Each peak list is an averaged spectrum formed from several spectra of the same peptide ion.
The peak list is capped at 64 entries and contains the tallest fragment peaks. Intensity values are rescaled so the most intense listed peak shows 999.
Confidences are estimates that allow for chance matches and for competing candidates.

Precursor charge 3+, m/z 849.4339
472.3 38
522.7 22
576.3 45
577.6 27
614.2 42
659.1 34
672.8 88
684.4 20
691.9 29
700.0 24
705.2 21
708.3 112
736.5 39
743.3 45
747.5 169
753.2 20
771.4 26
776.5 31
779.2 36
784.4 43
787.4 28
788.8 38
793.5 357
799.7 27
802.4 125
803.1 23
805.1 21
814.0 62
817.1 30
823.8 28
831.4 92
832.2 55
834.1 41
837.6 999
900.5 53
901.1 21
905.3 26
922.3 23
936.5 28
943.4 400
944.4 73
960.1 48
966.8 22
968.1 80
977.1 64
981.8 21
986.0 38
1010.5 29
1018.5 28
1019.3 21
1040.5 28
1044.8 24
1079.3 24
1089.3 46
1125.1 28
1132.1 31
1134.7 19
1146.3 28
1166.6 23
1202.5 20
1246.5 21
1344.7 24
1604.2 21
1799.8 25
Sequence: FDITVEEALQVVASTPVPSSAEEK (good, 90%)
Modifications: none; Chemical formula: C112H180N26O41; Monoisotopic mass: 2545.2799 Da; Bond coverage: 8 of 23; Taxon: Schizosaccharomyces pombe
Interpreted peaks:
472.3 38 y9^2
522.7 22 ?
576.3 45 b5
577.6 27 ?
614.2 42 ?
659.1 34 ?
672.8 88 b12^2
684.4 20 ?
691.9 29 ?
700.0 24 ?
705.2 21 b6
708.3 112 b13^2
736.5 39 ?
743.3 45 ?
747.5 169 y7
753.2 20 ?
771.4 26 ?
776.5 31 ?
779.2 36 ?
784.4 43 ?
787.4 28 ?
788.8 38 ?
793.5 357 b15-H2O^2
799.7 27 ?
802.4 125 b15^2
803.1 23 ?
805.1 21 ?
814.0 62 ?
817.1 30 ?
823.8 28 ?
831.4 92 ?
832.2 55 ?
834.1 41 ?
837.6 999 ?
900.5 53 b17^2
901.1 21 ?
905.3 26 b8
922.3 23 ?
936.5 28 ?
943.4 400 y9
944.4 73 y9 M+1
960.1 48 ?
966.8 22 ?
968.1 80 ?
977.1 64 ?
981.8 21 ?
986.0 38 y19^2
1010.5 29 ?
1018.5 28 b9
1019.3 21 ?
1040.5 28 ?
1044.8 24 ?
1079.3 24 ?
1089.3 46 ?
1125.1 28 ?
1132.1 31 ?
1134.7 19 ?
1146.3 28 ?
1166.6 23 ?
1202.5 20 y12
1246.5 21 ?
1344.7 24 b12
1604.2 21 ?
1799.8 25 b17

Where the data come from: In terms of species, the sample is from Schizosaccharomyces pombe. The fragments were produced by CID. Fragments were measured at unit resolution, so match them within 0.5 m/z.